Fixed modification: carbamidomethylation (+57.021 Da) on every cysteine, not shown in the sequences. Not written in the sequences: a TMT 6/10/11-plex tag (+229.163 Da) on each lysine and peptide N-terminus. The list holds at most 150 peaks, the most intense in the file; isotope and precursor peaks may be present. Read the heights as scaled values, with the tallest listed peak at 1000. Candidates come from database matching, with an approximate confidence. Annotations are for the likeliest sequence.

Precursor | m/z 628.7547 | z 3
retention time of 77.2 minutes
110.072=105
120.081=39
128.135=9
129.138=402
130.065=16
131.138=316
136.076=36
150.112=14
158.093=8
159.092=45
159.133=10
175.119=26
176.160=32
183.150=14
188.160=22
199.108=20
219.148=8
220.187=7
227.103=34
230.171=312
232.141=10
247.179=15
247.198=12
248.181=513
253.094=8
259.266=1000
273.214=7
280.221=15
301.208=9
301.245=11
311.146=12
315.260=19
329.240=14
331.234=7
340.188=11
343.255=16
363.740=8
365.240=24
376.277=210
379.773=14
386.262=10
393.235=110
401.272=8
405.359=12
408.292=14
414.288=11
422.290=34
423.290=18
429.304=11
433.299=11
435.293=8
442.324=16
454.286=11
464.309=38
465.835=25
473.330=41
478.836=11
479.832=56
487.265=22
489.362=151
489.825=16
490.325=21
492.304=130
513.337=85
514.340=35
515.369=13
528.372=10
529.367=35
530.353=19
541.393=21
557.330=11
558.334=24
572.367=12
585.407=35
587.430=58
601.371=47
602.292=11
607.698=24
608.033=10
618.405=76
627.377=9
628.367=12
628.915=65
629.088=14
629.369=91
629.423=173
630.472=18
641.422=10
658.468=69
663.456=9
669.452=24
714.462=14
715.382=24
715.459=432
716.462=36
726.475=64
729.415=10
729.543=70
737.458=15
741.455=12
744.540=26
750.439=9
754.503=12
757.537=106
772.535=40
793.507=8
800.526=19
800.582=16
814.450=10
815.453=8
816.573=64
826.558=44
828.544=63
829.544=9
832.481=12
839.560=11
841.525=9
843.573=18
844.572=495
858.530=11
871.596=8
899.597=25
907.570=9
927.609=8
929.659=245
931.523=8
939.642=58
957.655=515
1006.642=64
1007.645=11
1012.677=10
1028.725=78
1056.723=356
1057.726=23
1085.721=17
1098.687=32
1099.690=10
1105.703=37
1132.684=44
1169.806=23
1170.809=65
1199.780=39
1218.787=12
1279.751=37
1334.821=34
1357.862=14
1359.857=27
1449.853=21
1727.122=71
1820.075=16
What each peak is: b5 (957.655), b4 (844.572), y4 (715.459), reporter ion (129.138), b6 (1056.723), reporter ion (131.138), cleaved tag (230.171), a5 (929.659), y1 (376.277), y2 (489.362), b3 (757.537), a6 (1028.725), y3 (618.405), a3 (729.543), b2 (658.468), a4 (816.573), y5 (828.544), b5-18 (939.642), b1 (587.430), b4-18 (826.558), y6^2 (464.309), y4 iso1 (716.462), b7^2 (585.407), b6 iso1 (1057.726), b7 (1169.806), a2 (630.472), int. LPE (340.188), reporter ion (128.135), y5 iso1 (829.544), y6 (927.609)
Matches:
* KAVSLVLPELK, confident, 99%
Formula: C80[13C]12H161N16[15N]3O21
Error: -0.3 ppm
Matched intensity: 49%
Bonds covered: 10 of 10
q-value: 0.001
Source protein: Glyceraldehyde-3-phosphate dehydrogenase 1 (gapA, P09124)
Order not shown by the fragments: none

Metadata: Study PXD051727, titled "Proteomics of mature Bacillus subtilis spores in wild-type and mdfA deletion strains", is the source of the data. Sample: Bacillus subtilis PY79. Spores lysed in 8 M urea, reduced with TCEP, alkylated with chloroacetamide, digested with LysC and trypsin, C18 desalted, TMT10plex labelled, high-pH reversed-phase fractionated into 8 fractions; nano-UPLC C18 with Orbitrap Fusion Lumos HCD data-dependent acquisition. Conditions of this sample: strain: PY79; material: mature spores; extract: high pH reversed-phase peptide fraction; fraction: 8. Enzyme: trypsin.